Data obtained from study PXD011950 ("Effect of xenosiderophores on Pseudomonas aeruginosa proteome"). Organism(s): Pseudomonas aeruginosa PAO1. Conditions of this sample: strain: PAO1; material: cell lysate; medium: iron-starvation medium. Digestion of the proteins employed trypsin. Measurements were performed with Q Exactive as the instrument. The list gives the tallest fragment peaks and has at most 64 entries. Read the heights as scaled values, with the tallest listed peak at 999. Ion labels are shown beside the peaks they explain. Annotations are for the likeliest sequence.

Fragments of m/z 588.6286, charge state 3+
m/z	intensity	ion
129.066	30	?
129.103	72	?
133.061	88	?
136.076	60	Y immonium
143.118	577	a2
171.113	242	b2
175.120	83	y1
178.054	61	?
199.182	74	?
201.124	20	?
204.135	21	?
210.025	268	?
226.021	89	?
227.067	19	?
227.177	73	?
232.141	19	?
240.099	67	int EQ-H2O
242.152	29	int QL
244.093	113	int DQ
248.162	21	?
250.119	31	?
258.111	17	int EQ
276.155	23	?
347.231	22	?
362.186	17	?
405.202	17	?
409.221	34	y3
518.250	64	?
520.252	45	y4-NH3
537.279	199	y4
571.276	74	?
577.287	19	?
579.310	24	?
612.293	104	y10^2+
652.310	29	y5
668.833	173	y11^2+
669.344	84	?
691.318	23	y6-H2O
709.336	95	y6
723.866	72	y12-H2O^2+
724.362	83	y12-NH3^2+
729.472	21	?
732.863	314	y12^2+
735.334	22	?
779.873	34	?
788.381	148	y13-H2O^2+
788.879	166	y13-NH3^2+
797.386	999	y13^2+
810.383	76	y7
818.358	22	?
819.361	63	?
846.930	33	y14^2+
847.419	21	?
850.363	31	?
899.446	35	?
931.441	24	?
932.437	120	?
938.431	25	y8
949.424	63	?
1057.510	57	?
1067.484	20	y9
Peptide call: AVEQLREQTGDQAYR
Est. probability: 99%
Not ruled out: none
Elemental formula: C73H118N24O27
Intensity explained: 69%
Bonds covered: 13 of 14
Organism: Pseudomonas aeruginosa
Neutral mass: 1762.864 Da
Stretches of unproven order: A13-Y14